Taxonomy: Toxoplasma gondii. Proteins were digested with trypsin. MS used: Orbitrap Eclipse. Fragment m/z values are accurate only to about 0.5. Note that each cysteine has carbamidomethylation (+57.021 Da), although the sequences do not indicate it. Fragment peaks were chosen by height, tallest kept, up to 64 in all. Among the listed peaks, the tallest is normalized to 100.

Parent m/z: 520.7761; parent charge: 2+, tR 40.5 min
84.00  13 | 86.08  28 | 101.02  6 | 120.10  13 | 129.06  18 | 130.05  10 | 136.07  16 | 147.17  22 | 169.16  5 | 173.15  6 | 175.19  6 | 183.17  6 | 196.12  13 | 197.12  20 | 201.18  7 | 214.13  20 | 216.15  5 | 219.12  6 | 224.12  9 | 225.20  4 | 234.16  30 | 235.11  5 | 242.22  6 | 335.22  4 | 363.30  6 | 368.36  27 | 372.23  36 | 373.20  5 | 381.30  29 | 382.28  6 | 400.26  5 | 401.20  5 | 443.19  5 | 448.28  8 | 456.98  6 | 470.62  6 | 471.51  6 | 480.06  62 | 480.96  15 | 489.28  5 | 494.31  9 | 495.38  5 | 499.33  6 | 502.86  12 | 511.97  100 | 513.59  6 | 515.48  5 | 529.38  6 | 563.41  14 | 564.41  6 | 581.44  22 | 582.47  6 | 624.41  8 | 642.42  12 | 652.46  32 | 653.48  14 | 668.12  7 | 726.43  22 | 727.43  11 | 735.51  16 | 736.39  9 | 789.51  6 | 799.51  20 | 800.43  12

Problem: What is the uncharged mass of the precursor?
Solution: From (m/z − 1.00728) × 2 we get 1039.538 Da.

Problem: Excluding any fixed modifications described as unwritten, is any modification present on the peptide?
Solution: Yes (oxidation on M3).

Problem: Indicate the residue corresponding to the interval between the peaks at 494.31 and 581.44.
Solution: Gap 87.13: serine (S), residue mass 87.03.

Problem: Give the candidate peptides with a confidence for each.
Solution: {"QIM[Oxidation]ASIFSK": "near certain"}

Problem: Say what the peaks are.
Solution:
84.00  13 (none) | 86.08  28 (immonium L/I) | 101.02  6 (none) | 120.10  13 (immonium F) | 129.06  18 (none) | 130.05  10 (none) | 136.07  16 (none) | 147.17  22 (y_1) | 169.16  5 (none) | 173.15  6 (none) | 175.19  6 (none) | 183.17  6 (none) | 196.12  13 (none) | 197.12  20 (none) | 201.18  7 (none) | 214.13  20 (a_2) | 216.15  5 (y_2-H2O) | 219.12  6 (none) | 224.12  9 (b_2-H2O) | 225.20  4 (none) | 234.16  30 (y_2) | 235.11  5 (none) | 242.22  6 (b_2) | 335.22  4 (none) | 363.30  6 (y_3-H2O) | 368.36  27 (none) | 372.23  36 (b_3-NH3) | 373.20  5 (b_3-NH3+i) | 381.30  29 (y_3) | 382.28  6 (y_3+i) | 400.26  5 (y_7^2) | 401.20  5 (none) | 443.19  5 (b_4-NH3) | 448.28  8 (none) | 456.98  6 (y_8^2) | 470.62  6 (none) | 471.51  6 (none) | 480.06  62 (none) | 480.96  15 (none) | 489.28  5 (none) | 494.31  9 (y_4) | 495.38  5 (none) | 499.33  6 (none) | 502.86  12 (none) | 511.97  100 (precursor-H2O^2) | 513.59  6 (none) | 515.48  5 (none) | 529.38  6 (b_5-H2O) | 563.41  14 (y_5-H2O) | 564.41  6 (none) | 581.44  22 (y_5) | 582.47  6 (y_5+i) | 624.41  8 (none) | 642.42  12 (b_6-H2O) | 652.46  32 (y_6) | 653.48  14 (y_6+i) | 668.12  7 (none) | 726.43  22 (none) | 727.43  11 (none) | 735.51  16 (none) | 736.39  9 (none) | 789.51  6 (b_7-H2O) | 799.51  20 (y_7) | 800.43  12 (y_7+i)

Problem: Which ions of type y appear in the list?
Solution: y1, y2, y3, y4, y5, y6, y7 and y8.

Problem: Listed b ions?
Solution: b2.

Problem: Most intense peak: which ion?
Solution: m/z 511.97 represents precursor-H2O^2, namely the whole peptide after loss of water.